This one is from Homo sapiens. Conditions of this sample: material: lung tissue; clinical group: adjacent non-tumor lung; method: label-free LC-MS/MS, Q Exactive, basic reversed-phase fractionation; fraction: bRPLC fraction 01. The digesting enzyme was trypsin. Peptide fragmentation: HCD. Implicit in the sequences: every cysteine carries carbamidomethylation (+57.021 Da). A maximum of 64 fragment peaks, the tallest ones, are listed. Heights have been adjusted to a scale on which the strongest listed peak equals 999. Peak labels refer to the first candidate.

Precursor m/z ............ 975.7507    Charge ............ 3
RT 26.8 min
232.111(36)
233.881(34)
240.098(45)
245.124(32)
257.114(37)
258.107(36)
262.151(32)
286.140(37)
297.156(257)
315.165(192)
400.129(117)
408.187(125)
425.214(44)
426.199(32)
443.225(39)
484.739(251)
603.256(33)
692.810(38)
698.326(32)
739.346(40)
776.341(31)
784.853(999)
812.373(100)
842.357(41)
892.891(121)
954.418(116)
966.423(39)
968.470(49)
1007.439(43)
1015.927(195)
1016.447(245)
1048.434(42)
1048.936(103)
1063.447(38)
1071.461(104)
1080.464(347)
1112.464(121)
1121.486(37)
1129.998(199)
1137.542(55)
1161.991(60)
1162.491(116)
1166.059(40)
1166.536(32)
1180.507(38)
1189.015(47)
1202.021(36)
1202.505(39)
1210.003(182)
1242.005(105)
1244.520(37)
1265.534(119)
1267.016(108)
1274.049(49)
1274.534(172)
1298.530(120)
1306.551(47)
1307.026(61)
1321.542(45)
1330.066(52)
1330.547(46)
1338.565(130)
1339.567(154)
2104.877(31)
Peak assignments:
ion	m/z
internal-EQ-H2O	240.098
y2-NH3	245.124
internal-EQ	258.107
y2	262.151
b3-H2O	297.156
b3	315.165
y3-NH3	408.187
y3	425.214
b4-NH3	426.199
b4	443.225
y7++	484.739
b5	603.256
y5	698.326
y12-NH3++	776.341
y12++	784.853
y6	812.373
y13++	842.357
y14++	892.891
precursor-CH4SO+++	954.418
y7	968.470
b17-H2O++	1048.434
b17-NH3++	1048.936
y17-CH4SO++	1080.464
y17++	1112.464
y18-CH4SO++	1129.998
y18++	1161.991
y18++ iso1	1162.491
y9-NH3	1180.507
y19-CH4SO++	1210.003
y19++	1242.005
Candidates:
* GKEQCVEM(ox)YTDGQWNDRNCLYSR 0.99
Modified residues: oxidation on M8; Formula: C120H181N37O43S3; Precursor error: +0.9 ppm; Share of listed intensity explained: 61%; Neutral mass: 2924.230 Da